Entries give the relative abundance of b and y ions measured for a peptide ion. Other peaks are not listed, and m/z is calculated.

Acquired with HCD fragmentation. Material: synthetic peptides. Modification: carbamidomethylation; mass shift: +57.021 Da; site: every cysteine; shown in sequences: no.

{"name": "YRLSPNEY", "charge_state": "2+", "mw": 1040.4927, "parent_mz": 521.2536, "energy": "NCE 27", "peaks": [[182.0812, 59, "y1"], [309.1739, 6, "b5²⁺"], [311.1237, 4, "y2"], [320.1717, 10, "b2"], [366.1954, 11, "b6²⁺"], [425.1667, 1, "y3"], [430.7167, 24, "b7²⁺"], [433.2558, 7, "b3"], [520.2878, 78, "b4"], [522.2195, 15, "y4"], [609.2515, 2, "y5"], [617.3406, 2, "b5"], [731.3835, 76, "b6"], [860.4261, 100, "b7"], [878.4366, 2, "y7"]]}

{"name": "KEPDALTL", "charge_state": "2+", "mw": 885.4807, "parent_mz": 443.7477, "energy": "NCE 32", "peaks": [[132.1019, 95, "y1"], [233.1496, 100, "y2"], [258.1448, 24, "b2"], [355.1976, 5, "b3"], [378.2003, 9, "b7²⁺"], [470.2245, 11, "b4"], [541.2617, 72, "b5"], [654.3457, 59, "b6"], [755.3934, 13, "b7"]]}

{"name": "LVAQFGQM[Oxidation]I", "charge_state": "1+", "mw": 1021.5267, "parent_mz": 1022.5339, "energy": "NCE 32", "peaks": [[132.1019, 2, "y1"], [213.1598, 62, "b2"], [279.1373, 100, "y2"], [284.1969, 22, "b3"], [407.1959, 23, "y3"], [412.2554, 44, "b4"], [464.2173, 25, "y4"], [559.3239, 28, "b5"], [611.2858, 73, "y5"], [616.3453, 16, "b6"], [739.3444, 11, "y6"], [744.4039, 18, "b7"], [810.3815, 14, "y7"], [891.4393, 10, "b8"]]}

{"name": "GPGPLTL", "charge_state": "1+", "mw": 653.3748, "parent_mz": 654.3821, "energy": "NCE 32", "peaks": [[132.1019, 10, "y1"], [155.0815, 37, "b2"], [212.1030, 10, "b3"], [233.1496, 20, "y2"], [309.1557, 24, "b4"], [422.2398, 100, "b5"], [443.2864, 57, "y4"], [500.3079, 17, "y5"], [523.2875, 32, "b6"], [597.3607, 19, "y6"]]}

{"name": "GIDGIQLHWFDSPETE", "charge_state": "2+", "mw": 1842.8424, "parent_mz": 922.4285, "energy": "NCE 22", "peaks": [[148.0604, 5, "y1"], [171.1128, 3, "b2"], [249.1081, 39, "y2"], [286.1397, 5, "b3"], [343.1612, 7, "b4"], [456.2453, 11, "b5"], [475.2035, 100, "y4"], [562.2355, 29, "y5"], [584.3038, 4, "b6"], [677.2625, 9, "y6"], [685.3304, 3, "b12²⁺"], [697.3879, 5, "b7"], [733.8568, 5, "b13²⁺"], [779.8622, 4, "y13²⁺"], [798.3781, 26, "b14²⁺"], [824.3309, 6, "y7"], [834.4468, 11, "b8"], [837.3757, 4, "y14²⁺"], [848.9019, 34, "b15²⁺"], [1010.4102, 5, "y8"], [1020.5261, 8, "b9"], [1147.4691, 9, "y9"], [1167.5946, 16, "b10"], [1260.5531, 4, "y10"], [1282.6215, 19, "b11"], [1369.6536, 47, "b12"], [1388.6117, 8, "y11"], [1595.7489, 8, "b14"]]}

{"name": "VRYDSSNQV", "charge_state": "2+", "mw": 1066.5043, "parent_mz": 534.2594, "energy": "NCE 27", "peaks": [[118.0863, 13, "y1"], [246.1448, 18, "y2"], [256.1768, 17, "b2"], [311.1532, 3, "b5²⁺"], [354.6692, 3, "b6²⁺"], [360.1878, 4, "y3"], [411.6907, 59, "b7²⁺"], [419.2401, 4, "b3"], [447.2198, 1, "y4"], [475.7200, 61, "b8²⁺"], [534.2671, 36, "b4"], [621.2991, 39, "b5"], [708.3311, 64, "b6"], [812.3421, 1, "y7"], [822.3741, 100, "b7"], [950.4326, 46, "b8"], [968.4432, 2, "y8"]]}

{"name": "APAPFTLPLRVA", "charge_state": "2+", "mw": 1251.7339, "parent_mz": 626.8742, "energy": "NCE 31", "peaks": [[169.0972, 48, "b2"], [240.1343, 24, "b3"], [337.1870, 4, "b4"], [507.3108, 54, "y9²⁺"], [555.3613, 70, "y5"], [582.3504, 3, "b11²⁺"], [591.3557, 10, "y11²⁺"], [668.4454, 23, "y6"], [769.4930, 49, "y7"], [916.5615, 29, "y8"], [1013.6143, 100, "y9"], [1084.6514, 41, "y10"]]}

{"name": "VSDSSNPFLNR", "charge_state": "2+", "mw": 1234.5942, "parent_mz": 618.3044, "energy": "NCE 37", "peaks": [[175.1190, 42, "y1"], [187.1077, 15, "b2"], [289.1619, 13, "y2"], [302.1347, 4, "b3"], [323.6872, 6, "y5²⁺"], [389.1667, 2, "b4"], [402.2459, 12, "y3"], [549.3143, 10, "y4"], [590.2416, 1, "b6"], [646.3671, 100, "y5"], [760.4100, 25, "y6"], [847.4421, 23, "y7"], [934.4741, 29, "y8"], [1049.5011, 31, "y9"], [1136.5331, 28, "y10"]]}

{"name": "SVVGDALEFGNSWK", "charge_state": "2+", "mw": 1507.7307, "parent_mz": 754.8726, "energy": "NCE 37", "peaks": [[147.1128, 13, "y1"], [187.1077, 100, "b2"], [286.1761, 6, "b3"], [333.1921, 22, "y2"], [420.2242, 23, "y3"], [458.2245, 4, "b5"], [529.2617, 3, "b6"], [534.2671, 15, "y4"], [591.2885, 38, "y5"], [738.3569, 52, "y6"], [867.3995, 38, "y7"], [980.4836, 19, "y8"], [1051.5208, 17, "y9"], [1166.5476, 5, "y10"], [1223.5691, 25, "y11"], [1322.6376, 7, "y12"]]}

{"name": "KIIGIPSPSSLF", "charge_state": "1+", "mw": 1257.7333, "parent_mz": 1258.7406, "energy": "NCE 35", "peaks": [[166.0863, 1, "y1"], [242.1863, 3, "b2"], [279.1703, 1, "y2"], [355.2704, 6, "b3"], [366.2024, 3, "y3"], [412.2918, 12, "b4"], [453.2344, 1, "y4"], [525.3759, 51, "b5"], [550.2871, 86, "y5"], [622.4286, 5, "b6"], [637.3192, 9, "y6"], [709.4607, 17, "b7"], [734.3719, 100, "y7"], [847.4560, 7, "y8"], [893.5455, 2, "b9"], [904.4775, 4, "y9"], [980.5775, 3, "b10"], [1017.5615, 3, "y10"], [1093.6616, 5, "b11"]]}

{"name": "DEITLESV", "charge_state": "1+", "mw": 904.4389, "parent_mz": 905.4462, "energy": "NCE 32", "peaks": [[118.0863, 5, "y1"], [205.1183, 11, "y2"], [245.0768, 100, "b2"], [334.1609, 3, "y3"], [358.1609, 42, "b3"], [447.2449, 2, "y4"], [459.2086, 59, "b4"], [572.2926, 5, "b5"], [701.3352, 3, "b6"]]}

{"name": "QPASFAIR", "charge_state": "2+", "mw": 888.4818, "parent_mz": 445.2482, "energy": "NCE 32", "peaks": [[175.1190, 34, "y1"], [253.6579, 2, "y4²⁺"], [288.2030, 12, "y2"], [359.2401, 48, "y3"], [381.2189, 5, "y7²⁺"], [506.3085, 47, "y4"], [593.3406, 51, "y5"], [664.3777, 100, "y6"], [715.3774, 2, "b7"], [761.4304, 8, "y7"]]}

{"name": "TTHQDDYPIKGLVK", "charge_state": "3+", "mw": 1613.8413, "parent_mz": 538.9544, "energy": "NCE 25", "peaks": [[147.1128, 22, "y1"], [203.1026, 13, "b2"], [340.1616, 9, "b3"], [377.7629, 39, "y7²⁺"], [416.2867, 9, "y4"], [459.2946, 100, "y8²⁺"], [479.6987, 4, "b8²⁺"], [516.8080, 13, "y9²⁺"], [544.3817, 13, "y5"], [574.3215, 4, "y10²⁺"], [583.2471, 9, "b5"], [638.3508, 17, "y11²⁺"], [657.4658, 9, "y6"], [685.3409, 9, "b12²⁺"], [698.2740, 39, "b6"], [706.8802, 39, "y12²⁺"], [734.8752, 4, "b13²⁺"], [754.5186, 17, "y7"], [861.3373, 13, "b7"]]}